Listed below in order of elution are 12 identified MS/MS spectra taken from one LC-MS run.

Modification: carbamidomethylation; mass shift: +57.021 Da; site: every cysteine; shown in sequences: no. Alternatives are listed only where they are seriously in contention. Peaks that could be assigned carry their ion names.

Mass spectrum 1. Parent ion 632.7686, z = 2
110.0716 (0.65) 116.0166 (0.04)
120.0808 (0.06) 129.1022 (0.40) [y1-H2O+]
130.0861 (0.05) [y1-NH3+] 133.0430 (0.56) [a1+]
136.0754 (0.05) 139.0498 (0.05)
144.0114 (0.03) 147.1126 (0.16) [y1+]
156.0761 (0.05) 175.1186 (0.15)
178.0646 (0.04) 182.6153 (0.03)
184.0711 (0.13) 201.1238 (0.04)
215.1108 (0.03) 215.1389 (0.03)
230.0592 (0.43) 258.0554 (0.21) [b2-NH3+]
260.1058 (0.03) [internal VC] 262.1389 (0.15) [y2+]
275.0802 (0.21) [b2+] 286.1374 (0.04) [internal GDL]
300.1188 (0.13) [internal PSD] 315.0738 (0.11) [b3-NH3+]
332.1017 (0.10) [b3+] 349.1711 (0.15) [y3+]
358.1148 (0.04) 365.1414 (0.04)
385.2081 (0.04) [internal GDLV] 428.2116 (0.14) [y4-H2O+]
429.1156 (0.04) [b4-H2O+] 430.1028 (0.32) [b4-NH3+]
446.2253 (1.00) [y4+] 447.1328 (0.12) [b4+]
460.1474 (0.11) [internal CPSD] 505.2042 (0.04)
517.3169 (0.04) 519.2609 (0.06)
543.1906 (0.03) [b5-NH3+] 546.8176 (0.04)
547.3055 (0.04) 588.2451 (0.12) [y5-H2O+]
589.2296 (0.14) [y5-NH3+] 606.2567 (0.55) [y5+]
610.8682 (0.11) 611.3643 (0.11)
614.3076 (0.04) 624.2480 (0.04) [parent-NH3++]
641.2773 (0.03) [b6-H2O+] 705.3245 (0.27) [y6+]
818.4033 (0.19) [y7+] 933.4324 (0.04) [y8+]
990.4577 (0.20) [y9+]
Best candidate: CNGDLVCPSDK
Estimated confidence: almost certain, 99%

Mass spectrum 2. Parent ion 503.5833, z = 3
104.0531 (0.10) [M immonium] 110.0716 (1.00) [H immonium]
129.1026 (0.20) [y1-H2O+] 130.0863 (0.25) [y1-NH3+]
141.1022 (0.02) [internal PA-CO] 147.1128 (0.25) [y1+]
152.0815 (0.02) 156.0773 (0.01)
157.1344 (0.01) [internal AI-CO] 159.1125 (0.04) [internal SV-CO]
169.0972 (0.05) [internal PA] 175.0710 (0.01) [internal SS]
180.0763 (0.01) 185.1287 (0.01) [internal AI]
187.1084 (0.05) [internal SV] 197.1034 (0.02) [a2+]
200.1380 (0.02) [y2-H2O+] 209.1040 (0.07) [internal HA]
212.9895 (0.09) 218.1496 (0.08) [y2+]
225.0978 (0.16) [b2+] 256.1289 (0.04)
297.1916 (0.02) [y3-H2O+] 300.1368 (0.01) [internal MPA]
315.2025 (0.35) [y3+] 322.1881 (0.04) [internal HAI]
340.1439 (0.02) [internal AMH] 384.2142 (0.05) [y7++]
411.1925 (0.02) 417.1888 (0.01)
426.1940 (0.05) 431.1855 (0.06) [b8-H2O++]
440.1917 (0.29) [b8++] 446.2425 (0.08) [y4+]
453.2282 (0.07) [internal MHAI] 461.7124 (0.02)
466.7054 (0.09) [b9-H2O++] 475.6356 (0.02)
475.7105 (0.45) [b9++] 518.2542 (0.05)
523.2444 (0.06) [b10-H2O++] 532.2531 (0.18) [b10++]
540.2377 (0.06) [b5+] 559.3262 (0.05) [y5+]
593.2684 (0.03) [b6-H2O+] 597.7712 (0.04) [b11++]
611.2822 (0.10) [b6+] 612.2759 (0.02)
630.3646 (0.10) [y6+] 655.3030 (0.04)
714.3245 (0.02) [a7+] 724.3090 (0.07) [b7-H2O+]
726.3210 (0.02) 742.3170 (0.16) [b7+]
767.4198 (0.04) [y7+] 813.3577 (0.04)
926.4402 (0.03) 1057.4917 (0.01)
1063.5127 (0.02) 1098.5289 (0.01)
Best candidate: HSSVEAMHAIMPAK
Estimated confidence: almost certain, 99%

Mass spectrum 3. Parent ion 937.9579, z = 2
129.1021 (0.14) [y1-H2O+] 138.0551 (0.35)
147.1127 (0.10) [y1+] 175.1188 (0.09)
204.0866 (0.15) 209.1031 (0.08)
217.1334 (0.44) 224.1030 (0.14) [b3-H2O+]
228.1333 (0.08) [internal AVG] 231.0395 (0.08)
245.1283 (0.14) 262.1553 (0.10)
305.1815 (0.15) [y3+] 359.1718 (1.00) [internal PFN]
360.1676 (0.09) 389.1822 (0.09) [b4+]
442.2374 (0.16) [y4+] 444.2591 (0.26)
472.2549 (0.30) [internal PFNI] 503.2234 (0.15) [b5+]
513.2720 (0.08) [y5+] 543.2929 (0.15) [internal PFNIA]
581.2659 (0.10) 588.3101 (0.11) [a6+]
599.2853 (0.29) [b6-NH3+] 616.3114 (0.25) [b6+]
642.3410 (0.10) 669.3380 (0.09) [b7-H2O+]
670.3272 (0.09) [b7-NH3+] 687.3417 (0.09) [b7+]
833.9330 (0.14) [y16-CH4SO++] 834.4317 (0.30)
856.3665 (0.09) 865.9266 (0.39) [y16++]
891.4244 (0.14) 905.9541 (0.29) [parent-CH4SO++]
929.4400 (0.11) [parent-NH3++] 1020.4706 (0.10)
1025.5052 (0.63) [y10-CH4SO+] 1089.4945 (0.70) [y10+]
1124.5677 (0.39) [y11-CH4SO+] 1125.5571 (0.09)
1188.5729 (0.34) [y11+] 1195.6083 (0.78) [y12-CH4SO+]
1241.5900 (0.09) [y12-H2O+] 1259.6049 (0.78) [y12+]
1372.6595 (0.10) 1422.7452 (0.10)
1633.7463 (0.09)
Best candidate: GSPFNIAVGDKEM[Oxidation]AHASK
Estimated confidence: almost certain, 99%

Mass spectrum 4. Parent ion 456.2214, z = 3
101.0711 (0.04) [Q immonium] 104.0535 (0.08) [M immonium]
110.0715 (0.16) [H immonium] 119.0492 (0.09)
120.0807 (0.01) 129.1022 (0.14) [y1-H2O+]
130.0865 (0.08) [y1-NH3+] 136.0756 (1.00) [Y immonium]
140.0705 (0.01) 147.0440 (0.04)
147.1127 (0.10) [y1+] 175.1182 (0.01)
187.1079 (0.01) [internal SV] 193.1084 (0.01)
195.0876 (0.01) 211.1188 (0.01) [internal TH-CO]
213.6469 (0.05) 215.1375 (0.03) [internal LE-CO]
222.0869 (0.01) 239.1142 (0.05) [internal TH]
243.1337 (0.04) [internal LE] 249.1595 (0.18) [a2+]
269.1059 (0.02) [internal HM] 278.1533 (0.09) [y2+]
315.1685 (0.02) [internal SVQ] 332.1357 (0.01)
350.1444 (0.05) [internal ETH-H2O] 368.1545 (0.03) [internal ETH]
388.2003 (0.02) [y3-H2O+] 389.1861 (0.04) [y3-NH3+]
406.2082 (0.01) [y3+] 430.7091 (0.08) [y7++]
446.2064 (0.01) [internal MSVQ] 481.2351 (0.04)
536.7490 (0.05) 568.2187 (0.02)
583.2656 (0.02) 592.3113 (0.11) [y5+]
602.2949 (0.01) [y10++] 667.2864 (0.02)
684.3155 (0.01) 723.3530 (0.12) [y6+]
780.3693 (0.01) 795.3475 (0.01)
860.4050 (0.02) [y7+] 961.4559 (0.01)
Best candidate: YLETHMSVQMK
Estimated confidence: almost certain, 99%

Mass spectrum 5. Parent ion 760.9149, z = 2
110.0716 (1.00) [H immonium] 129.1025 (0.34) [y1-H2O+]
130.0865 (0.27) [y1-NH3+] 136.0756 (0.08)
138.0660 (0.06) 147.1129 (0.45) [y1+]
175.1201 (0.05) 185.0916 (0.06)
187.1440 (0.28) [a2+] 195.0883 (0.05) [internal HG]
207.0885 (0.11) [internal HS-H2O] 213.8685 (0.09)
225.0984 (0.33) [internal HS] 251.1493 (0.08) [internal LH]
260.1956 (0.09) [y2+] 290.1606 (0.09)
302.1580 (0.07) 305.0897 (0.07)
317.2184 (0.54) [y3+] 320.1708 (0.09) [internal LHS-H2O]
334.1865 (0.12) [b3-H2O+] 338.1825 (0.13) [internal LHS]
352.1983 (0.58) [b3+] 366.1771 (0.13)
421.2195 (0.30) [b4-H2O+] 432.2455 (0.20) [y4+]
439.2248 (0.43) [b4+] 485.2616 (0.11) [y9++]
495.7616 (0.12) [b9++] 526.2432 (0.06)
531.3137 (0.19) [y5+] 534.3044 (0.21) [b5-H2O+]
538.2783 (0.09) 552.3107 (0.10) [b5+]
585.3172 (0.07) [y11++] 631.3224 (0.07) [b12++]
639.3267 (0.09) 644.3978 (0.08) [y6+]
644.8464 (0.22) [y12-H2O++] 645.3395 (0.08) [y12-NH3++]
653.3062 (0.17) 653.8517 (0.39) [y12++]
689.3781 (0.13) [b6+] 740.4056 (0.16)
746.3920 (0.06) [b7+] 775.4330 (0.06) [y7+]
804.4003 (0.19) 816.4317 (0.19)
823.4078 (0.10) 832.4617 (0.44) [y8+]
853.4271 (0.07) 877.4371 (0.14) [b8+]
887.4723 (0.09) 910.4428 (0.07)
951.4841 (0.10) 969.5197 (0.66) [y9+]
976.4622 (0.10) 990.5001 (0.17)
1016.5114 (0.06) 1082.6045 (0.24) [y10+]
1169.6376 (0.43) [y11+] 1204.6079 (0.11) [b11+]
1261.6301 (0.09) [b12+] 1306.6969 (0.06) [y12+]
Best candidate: TLHSIHGMIVDGLK
Estimated confidence: almost certain, 99%

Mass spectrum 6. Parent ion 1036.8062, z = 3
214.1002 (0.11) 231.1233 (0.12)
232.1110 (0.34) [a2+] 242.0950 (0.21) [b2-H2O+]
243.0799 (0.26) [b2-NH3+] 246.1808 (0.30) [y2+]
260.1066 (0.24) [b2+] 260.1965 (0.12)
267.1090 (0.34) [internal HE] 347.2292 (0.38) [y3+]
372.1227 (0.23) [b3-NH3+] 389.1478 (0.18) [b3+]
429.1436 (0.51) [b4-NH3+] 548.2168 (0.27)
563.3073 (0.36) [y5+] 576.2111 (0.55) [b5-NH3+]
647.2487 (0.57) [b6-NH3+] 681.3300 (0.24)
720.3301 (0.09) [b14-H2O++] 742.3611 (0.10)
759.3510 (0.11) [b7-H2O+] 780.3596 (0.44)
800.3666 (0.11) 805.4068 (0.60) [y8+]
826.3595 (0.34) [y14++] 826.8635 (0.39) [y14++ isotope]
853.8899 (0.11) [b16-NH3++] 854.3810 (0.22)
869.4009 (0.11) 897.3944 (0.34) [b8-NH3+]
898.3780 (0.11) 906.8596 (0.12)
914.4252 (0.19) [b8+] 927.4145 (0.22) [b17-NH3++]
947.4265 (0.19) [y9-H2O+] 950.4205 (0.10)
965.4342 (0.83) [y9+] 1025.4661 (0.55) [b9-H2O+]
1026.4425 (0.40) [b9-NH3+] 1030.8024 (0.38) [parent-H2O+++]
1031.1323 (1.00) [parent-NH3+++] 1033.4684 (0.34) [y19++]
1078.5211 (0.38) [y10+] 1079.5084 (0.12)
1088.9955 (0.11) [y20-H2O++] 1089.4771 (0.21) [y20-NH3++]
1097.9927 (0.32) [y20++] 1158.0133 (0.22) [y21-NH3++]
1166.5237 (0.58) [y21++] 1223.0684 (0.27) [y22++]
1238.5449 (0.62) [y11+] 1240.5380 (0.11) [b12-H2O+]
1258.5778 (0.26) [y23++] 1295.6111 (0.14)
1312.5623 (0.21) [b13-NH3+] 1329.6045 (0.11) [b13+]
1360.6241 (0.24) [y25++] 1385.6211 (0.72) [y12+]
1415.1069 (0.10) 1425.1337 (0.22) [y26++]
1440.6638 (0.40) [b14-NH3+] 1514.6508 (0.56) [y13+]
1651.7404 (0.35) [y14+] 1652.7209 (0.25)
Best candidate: QMEGFALHEGTGAKHEFCLCGGQSETVK
Estimated confidence: almost certain, 99%

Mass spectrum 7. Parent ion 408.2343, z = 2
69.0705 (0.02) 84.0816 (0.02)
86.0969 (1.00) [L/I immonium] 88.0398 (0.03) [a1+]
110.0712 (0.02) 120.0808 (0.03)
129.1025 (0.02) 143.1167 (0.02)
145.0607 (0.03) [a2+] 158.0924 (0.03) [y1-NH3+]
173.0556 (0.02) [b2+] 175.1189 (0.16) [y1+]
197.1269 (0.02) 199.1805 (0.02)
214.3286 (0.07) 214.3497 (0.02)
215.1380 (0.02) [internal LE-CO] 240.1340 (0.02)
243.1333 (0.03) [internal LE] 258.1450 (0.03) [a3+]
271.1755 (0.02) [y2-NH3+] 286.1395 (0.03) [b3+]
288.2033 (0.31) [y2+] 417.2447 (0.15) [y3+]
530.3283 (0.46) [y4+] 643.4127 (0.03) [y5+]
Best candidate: DGILEIR
Estimated confidence: almost certain, 99%

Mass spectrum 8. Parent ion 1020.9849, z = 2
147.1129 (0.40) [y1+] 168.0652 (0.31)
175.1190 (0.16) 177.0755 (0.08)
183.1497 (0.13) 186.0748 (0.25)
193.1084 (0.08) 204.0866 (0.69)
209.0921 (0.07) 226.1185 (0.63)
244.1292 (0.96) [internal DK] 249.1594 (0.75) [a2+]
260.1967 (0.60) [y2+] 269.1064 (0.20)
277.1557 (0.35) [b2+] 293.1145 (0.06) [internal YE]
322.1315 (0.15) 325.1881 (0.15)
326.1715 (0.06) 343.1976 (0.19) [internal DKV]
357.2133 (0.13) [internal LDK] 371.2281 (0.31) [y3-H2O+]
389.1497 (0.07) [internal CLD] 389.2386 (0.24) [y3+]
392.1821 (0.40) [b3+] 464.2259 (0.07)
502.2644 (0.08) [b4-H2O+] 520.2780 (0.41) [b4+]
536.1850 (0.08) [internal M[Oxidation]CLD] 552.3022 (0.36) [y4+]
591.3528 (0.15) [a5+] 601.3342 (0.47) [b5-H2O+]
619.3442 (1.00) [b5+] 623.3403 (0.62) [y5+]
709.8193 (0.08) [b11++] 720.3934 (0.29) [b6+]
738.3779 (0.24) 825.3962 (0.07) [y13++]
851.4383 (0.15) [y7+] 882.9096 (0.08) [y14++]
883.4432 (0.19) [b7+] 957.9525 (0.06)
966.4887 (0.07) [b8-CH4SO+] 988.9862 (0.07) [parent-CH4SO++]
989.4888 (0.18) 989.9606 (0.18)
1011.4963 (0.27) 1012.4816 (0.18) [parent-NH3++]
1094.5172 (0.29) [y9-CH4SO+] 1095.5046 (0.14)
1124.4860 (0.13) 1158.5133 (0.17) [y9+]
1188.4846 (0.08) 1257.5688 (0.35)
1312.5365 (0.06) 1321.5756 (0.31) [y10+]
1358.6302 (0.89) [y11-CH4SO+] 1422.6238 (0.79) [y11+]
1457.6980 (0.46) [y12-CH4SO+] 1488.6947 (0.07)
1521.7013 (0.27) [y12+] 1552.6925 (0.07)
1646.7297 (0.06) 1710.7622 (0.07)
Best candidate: YLDKVTYM[Oxidation]CLDAYELK
Estimated confidence: almost certain, 99%

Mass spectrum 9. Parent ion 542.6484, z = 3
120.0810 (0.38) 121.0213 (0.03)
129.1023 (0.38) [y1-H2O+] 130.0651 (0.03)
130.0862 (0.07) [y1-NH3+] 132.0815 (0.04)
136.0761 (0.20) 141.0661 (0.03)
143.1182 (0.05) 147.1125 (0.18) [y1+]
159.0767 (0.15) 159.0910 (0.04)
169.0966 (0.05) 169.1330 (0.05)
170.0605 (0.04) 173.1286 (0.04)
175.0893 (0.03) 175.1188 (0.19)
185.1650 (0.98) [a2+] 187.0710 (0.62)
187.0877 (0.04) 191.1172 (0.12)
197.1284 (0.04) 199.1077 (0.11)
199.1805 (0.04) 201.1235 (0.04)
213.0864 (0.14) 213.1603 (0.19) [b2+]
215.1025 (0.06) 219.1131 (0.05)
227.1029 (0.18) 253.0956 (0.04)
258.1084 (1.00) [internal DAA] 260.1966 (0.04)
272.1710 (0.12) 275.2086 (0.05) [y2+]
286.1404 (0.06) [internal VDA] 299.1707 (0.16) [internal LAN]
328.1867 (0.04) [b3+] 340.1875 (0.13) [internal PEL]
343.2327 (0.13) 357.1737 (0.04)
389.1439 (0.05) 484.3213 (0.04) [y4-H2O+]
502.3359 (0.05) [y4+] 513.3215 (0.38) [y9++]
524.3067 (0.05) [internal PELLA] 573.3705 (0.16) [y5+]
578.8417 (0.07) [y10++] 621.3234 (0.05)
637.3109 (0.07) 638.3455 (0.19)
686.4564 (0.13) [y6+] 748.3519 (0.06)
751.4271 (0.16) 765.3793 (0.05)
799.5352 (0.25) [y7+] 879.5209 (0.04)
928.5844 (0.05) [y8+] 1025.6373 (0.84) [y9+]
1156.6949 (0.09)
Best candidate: LVDAAMPELLANIKK
Estimated confidence: almost certain, 99%

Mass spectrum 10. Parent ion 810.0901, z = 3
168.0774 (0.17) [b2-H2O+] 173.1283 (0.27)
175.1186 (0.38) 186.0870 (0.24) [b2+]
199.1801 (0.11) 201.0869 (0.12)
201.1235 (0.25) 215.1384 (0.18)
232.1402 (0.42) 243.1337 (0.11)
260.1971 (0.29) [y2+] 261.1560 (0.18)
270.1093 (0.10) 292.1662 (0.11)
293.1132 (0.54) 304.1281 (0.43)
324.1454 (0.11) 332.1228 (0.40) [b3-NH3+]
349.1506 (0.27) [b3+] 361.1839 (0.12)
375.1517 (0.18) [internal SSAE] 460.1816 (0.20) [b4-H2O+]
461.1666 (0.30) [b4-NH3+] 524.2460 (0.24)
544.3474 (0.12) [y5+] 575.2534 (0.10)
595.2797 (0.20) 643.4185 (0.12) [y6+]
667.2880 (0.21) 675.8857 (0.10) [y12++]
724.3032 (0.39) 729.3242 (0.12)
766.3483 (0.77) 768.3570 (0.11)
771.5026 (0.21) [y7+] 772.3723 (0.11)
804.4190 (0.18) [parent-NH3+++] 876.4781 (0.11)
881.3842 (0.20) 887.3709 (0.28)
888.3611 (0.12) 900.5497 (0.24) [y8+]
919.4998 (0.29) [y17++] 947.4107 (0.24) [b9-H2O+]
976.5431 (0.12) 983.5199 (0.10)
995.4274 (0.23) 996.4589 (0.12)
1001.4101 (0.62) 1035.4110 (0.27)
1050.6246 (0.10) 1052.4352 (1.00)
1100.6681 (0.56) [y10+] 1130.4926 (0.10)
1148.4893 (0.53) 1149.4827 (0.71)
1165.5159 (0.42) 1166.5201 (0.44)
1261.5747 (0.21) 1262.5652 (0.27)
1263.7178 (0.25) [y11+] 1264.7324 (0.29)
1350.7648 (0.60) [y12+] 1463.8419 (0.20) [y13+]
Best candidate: QGYELSSAELSYSLEKVNGIIK
Estimated confidence: almost certain, 99%

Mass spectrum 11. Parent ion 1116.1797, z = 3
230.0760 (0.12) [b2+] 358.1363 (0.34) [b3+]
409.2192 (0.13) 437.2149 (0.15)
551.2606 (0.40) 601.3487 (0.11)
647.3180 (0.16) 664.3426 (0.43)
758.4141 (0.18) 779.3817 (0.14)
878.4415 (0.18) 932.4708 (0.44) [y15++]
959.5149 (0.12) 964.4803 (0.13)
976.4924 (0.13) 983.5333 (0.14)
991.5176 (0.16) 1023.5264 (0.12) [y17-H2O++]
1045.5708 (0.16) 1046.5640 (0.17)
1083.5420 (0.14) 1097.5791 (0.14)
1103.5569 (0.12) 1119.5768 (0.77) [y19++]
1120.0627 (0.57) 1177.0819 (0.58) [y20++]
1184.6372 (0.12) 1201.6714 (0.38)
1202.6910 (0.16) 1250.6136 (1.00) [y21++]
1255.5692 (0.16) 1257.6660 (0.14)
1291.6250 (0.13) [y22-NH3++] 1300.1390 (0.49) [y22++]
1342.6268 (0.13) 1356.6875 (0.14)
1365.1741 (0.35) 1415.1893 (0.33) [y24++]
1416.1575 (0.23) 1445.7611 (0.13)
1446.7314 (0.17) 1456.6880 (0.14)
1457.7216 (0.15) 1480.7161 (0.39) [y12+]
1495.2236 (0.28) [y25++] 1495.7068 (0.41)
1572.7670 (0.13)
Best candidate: NDQCTEVFDSSLSNLRPCFLMVSPNPYR
Estimated confidence: highly likely, 90%

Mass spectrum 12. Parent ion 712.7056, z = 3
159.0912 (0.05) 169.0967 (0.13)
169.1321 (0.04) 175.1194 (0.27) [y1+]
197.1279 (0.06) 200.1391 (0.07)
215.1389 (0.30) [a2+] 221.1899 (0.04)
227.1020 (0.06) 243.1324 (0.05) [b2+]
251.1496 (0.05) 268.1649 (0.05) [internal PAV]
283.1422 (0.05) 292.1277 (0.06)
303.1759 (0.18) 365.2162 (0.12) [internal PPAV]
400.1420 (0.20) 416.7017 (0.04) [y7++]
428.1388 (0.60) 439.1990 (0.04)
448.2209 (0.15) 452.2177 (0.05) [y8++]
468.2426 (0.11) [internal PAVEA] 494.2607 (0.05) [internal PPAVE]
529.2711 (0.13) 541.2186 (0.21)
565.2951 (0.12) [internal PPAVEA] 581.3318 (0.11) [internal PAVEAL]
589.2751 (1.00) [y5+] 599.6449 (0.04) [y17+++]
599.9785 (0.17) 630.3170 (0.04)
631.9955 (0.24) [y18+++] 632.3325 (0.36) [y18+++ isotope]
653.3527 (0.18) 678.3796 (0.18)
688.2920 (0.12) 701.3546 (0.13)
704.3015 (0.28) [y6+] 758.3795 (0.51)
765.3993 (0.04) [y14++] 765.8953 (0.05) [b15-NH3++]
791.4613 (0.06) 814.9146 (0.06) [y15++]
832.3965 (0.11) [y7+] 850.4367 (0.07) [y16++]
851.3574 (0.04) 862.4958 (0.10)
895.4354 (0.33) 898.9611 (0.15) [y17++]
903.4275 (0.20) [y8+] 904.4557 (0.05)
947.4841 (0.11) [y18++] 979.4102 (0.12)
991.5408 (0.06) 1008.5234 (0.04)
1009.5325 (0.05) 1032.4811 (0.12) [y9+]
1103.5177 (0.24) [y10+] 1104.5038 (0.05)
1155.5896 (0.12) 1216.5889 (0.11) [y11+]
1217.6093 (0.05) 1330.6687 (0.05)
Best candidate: ELPPAVEALLAEAKDPMADR
Estimated confidence: almost certain, 99%

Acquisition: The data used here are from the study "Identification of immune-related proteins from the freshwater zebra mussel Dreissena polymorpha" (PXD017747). The sample was sourced from Dreissena polymorpha. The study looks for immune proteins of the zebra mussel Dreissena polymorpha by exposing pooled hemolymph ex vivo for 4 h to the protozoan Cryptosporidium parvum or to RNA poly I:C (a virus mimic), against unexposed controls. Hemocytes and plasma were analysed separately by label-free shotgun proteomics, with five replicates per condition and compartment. Proteins were proteolysed with trypsin. The peptides were measured on Q Exactive HF.